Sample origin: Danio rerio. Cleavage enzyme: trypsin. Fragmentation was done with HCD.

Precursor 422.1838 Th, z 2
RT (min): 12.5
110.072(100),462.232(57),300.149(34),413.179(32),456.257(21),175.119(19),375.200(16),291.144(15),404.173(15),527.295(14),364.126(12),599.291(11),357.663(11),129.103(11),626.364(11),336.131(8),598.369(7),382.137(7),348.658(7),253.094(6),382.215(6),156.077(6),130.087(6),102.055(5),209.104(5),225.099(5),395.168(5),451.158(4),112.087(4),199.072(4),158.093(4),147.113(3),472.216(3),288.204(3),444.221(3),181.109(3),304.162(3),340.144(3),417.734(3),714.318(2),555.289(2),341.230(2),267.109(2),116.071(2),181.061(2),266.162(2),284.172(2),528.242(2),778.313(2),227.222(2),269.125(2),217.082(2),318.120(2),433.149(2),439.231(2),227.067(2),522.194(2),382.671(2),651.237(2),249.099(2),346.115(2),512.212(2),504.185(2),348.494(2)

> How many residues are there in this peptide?
Peptide length = 7 residues.

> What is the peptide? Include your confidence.
EDHSAER, 99%

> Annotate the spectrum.
102.055 is a1; 110.072 is imm H; 112.087 is imm R-NH3; 158.093 is y1-NH3; 175.119 is y1; 217.082 is a2; 225.099 is internal HS; 227.067 is b2-H2O; 253.094 is internal DH; 291.144 is y5-H2O++; 300.149 is y5++; 304.162 is y2; 348.658 is y6-H2O++; 357.663 is y6++; 364.126 is b3-H2O; 375.200 is y3; 382.137 is b3; 413.179 is precursor-H2O++; 444.221 is y4-H2O; 451.158 is b4-H2O; 462.232 is y4; 522.194 is b5-H2O; 599.291 is y5; 651.237 is b6-H2O; 714.318 is y6

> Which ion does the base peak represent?
m/z 110.072 is labelled imm H, which refers to the immonium ion of histidine.

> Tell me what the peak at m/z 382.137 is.
Identity of m/z 382.137: b3 - the first 3 residues (EDH), charge 1+.

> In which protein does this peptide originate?
Vitellogenin 6 precursor (vtg6, A0A8M1NG90), residues 934 to 940 (shared; other genes: 5).